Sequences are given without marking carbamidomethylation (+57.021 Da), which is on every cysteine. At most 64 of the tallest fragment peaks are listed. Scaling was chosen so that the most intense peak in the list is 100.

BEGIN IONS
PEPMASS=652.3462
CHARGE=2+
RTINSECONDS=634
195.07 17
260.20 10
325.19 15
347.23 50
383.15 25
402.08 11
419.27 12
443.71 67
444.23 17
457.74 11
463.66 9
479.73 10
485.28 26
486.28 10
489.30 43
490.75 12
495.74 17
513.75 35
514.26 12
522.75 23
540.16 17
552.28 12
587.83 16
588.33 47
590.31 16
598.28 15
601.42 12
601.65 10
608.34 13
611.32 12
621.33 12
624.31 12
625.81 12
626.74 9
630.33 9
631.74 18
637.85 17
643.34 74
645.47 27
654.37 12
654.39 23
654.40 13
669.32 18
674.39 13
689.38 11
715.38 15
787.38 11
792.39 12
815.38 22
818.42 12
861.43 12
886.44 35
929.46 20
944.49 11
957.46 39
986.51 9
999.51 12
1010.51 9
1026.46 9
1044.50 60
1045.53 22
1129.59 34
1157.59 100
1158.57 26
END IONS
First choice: ETVREAEAASIK (99%)
PTMs: none
Mass error: -0.1 ppm
Intensity explained: 51%
Backbone bonds with an ion: 8 of 11
Measured neutral mass: 1302.678 Da
Annotation: 260.20 y2; 347.23 y3; 443.71 b8^2; 486.28 b4; 489.30 y5; 513.75 b10-H2O^2; 522.75 b10^2; 587.83 y11^2; 598.28 b5-NH3; 643.34 precursor-H2O^2; 669.32 b6-NH3; 689.38 y7; 815.38 b7; 818.42 y8; 886.44 b8; 929.46 a9; 957.46 b9; 1044.50 b10; 1129.59 a11; 1157.59 b11

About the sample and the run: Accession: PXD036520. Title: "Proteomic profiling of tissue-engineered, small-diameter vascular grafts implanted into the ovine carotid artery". The sample comes from Ovis aries. The peptides come from proteins digested with trypsin. Acquisition was done on timsTOF Pro.